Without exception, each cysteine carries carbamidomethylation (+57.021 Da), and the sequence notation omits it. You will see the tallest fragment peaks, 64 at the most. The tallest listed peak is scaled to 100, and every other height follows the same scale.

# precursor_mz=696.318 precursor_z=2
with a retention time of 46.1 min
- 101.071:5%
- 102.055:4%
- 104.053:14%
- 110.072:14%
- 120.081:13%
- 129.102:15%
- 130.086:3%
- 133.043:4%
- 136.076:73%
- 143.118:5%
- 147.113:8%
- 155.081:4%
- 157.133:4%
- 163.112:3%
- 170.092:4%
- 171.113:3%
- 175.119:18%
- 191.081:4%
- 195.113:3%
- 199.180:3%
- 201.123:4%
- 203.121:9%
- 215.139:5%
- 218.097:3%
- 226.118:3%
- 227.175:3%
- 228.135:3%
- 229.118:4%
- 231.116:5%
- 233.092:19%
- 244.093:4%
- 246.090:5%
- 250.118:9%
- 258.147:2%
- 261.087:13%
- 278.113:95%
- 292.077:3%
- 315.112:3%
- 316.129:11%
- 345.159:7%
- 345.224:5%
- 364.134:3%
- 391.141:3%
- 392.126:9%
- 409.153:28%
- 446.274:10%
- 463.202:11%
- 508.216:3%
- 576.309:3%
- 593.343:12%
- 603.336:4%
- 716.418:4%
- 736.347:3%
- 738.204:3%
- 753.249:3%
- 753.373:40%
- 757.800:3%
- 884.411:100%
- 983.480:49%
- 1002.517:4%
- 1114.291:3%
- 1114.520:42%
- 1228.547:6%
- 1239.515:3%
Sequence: YNMVMCFTGIR
Match probability: 99%
Lower-ranked matches: none close
Modified residues: only the fixed ones
Monoisotopic mass: 1390.6196 Da
Intensity explained: 76%
Bond coverage: 8 of 10
Source protein: AICARFT/IMPCHase bienzyme (ANACAC_02685, B0MGH2)
Location: 378-388
Measured neutral mass: 1390.621 Da
Assignments: 175.119 -> y1; 345.224 -> y3; 446.274 -> y4; 593.343 -> y5; 753.373 -> y6; 884.411 -> y7; 983.480 -> y8; 1114.520 -> y9; 278.113 -> b2; 409.153 -> b3; 508.216 -> b4; 576.309 -> y5-NH3; 736.347 -> y6-NH3; 261.087 -> b2-NH3; 391.141 -> b3-H2O; 392.126 -> b3-NH3; 250.118 -> a2; 143.118 -> internal-GI-CO; 171.113 -> internal-GI; 203.121 -> internal-MV-CO; 218.097 -> internal-NM-CO; 231.116 -> internal-MV; 246.090 -> internal-NM; 292.077 -> internal-MC; 345.159 -> internal-NMV; 104.053 -> immonium M; 120.081 -> immonium F; 133.043 -> immonium C(cam); 136.076 -> immonium Y

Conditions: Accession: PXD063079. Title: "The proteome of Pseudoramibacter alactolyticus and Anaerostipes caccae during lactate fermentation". Organisms in this study: Anaerostipes caccae and Pseudoramibacter alactolyticus. Conditions of this sample: material: cells; time: mid-exponential phase. The digest was prepared with trypsin. The peptide ions were fragmented by HCD; the mass spectrometer was Q Exactive.